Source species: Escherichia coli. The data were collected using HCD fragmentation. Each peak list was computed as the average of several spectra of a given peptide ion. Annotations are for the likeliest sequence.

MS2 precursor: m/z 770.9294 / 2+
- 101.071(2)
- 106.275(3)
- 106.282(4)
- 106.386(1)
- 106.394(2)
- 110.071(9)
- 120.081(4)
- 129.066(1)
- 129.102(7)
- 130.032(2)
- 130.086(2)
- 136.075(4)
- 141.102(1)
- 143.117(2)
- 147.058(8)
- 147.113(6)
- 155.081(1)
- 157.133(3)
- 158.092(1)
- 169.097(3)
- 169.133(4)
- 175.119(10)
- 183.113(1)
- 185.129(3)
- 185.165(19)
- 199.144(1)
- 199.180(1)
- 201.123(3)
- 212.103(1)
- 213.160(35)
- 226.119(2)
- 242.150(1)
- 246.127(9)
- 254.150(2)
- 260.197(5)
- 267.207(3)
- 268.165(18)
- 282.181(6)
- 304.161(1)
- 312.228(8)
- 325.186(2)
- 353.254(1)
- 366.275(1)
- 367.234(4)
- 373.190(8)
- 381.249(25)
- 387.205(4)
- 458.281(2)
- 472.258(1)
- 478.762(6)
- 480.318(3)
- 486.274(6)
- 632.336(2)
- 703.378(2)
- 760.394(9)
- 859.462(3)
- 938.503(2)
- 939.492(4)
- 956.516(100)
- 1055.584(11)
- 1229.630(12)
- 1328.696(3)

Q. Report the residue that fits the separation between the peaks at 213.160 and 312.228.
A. Gap: 99.068 | Match: valine (V) | Residue mass: 99.068

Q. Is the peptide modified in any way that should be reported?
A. Yes, the peptide carries propionamide on C4.

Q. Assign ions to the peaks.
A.
175.119  y1 +R
304.161  y2 +E
632.336  y5 +TQV
703.378  y6 +A
760.394  y7 +G
859.462  y8 +V
956.516  y9 +P
478.762  y9++
1055.584  y10 +V
1229.630  y11 +C(pam)
1328.696  y12 +V
213.160  b2 +VL
312.228  b3 +V
486.274  b4 +C(pam)
158.092  y1-NH3
938.503  y9-H2O
939.492  y9-NH3
185.165  a2
458.281  a4
129.066  int GA
254.150  int PVG
325.186  int PVGA
373.190  int VC(pam)V
387.205  int LVC(pam)
101.071  imm. Q

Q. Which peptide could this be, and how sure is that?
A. VLVC(pam)VPVGATQVER
Chance of being right: 0.99